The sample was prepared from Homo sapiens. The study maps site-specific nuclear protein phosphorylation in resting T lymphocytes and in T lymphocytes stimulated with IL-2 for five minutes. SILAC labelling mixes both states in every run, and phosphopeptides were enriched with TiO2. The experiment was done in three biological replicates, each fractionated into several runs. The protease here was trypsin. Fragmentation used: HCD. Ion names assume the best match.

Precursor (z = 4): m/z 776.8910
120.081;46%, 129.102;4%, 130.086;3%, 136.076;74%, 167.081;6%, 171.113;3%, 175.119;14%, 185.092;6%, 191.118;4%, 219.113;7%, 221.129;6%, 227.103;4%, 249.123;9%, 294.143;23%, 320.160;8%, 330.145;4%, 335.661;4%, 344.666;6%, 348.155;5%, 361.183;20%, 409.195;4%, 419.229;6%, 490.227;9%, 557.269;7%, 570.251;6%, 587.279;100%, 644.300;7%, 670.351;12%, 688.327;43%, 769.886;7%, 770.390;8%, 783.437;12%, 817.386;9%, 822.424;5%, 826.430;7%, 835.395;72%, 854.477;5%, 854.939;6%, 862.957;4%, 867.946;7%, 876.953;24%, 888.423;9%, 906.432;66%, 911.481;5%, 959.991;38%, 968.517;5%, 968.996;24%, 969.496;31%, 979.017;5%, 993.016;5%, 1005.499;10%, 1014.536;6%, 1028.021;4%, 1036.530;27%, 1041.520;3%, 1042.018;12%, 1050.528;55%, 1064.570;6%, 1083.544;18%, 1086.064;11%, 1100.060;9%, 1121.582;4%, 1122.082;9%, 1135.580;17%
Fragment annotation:
y1	175.12
y3	361.18
y4	490.23
y5	587.28
y5++	294.14
y6	688.33
y6++	344.67
y7	835.40
y8	906.43
y9	1005.50
b5	557.27
b6	670.35
b7	783.44
b8	854.48
b9	968.52
b10	1083.54
b14++	769.89
b15++	826.43
b16++	876.95
b18++	969.00
b19++	1050.53
b20++	1100.06
b21++	1135.58
y5-NH3	570.25
y6-H2O++	335.66
y7-H2O	817.39
y7-H2O++	409.20
y8-H2O	888.42
b8-NH3++	419.23
b16-H2O++	867.95
b18-H2O++	959.99
b19-H2O++	1041.52
b19-NH3++	1042.02
internal PS-H2O	167.08
internal VA	171.11
internal PS	185.09
internal AF-CO	191.12
internal AF	219.11
internal FT-CO	221.13
internal PE	227.10
internal FT	249.12
internal AFT	320.16
internal PSY-H2O	330.15
internal PSY	348.16
F immonium	120.08
Y immonium	136.08
b14++ isotope	770.39
b18++ isotope	969.50
Best candidate: N(deam)GRVEIIANDQGNRITPSYVAFTPEGER
Match confidence: high
Other contenders: none found
Formula: C133H210N40O46 | Calculated monoisotopic mass: 3103.5323 Da | Precursor mass error: +0.8 ppm | Matched intensity: 89% | Bonds covered: 18 of 27 | From protein: Endoplasmic reticulum chaperone BiP (HSPA5, P11021) | Protein positions: 47-74 | Precursor neutral mass: 3103.535 Da | Residues the ladder does not order: N1-E5, Q11-R14, P17-S18, G26-E27